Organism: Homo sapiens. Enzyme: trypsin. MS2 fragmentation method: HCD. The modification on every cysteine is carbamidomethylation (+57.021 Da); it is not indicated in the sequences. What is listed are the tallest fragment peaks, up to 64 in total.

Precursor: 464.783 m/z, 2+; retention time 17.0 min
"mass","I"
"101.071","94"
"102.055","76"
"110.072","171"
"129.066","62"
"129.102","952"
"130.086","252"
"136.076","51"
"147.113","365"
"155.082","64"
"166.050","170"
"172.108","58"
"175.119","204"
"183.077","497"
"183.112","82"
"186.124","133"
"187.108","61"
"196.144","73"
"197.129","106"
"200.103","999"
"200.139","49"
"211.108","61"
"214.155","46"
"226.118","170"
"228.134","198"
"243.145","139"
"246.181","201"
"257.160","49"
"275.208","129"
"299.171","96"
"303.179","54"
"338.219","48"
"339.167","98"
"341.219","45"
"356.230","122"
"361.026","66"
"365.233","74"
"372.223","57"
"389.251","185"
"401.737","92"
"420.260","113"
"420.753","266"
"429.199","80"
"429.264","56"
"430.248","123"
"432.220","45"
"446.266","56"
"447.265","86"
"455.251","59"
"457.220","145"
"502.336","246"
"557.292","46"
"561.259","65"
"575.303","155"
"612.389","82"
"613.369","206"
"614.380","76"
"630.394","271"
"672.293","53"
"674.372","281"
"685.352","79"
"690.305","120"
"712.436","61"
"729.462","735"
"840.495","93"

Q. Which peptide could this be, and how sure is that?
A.
#1 AQVQLNKK	99%

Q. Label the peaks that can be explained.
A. imm Q at 101.071, y1-18 at 129.102, y1-17 at 130.086, y1 at 147.113, a2 at 172.108, b2-17 at 183.077, b2 at 200.103, int. QV-28 at 200.139, int. QV at 228.134, int. NK at 243.145, y2 at 275.208, b3 at 299.171, int. VQL at 341.219, int. LNK at 356.230, y6(2+) at 365.233, y3-17 at 372.223, y3 at 389.251, y7-17(2+) at 420.753, y7(2+) at 429.264, y4 at 502.336, y5-17 at 613.369, y5 at 630.394, y6-17 at 712.436, y6 at 729.462, y7-17 at 840.495